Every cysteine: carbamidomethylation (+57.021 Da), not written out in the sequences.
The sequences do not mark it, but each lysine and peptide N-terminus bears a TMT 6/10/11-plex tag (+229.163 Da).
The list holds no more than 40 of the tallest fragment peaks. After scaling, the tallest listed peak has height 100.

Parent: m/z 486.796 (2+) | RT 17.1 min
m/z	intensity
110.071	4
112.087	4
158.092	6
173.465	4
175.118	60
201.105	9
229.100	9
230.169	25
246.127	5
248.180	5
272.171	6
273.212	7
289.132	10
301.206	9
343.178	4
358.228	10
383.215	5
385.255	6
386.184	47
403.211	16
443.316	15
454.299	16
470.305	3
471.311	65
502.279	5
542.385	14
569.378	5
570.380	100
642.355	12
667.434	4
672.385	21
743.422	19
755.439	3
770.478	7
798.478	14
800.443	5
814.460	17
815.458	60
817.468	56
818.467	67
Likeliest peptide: AGLVPMR, probability 0.99
Molecular formula: C40[13C]4H78N11[15N]O10S; Calculated monoisotopic mass: 971.5789 Da; Bond coverage: 6 of 6; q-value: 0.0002
Marked peaks:
175.118,y1
403.211,y3
502.279,y4
672.385,y6
301.206,b1
358.228,b2
471.311,b3
570.380,b4
667.434,b5
798.478,b6
158.092,y1-NH3
289.132,y2-NH3
386.184,y3-NH3
273.212,a1
443.316,a3
542.385,a4
770.478,a6
201.105,int(PM-CO)
229.100,int(PM)
112.087,Imm-R-NH3
230.169,whole tag

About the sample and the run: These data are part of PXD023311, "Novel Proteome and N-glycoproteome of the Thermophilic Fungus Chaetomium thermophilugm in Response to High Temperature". Sample: Thermochaetoides thermophila. Experimental condition: strain: CGMCC 3.17990; material: mycelium; medium: CCM medium; time: 3 days growth; temperature: 30, 50 and 55 °C mixed in one TMT set; fraction: 10. Enzymatic digestion was performed using trypsin. The measurements used Q Exactive Plus as the mass spectrometer and HCD for fragmentation.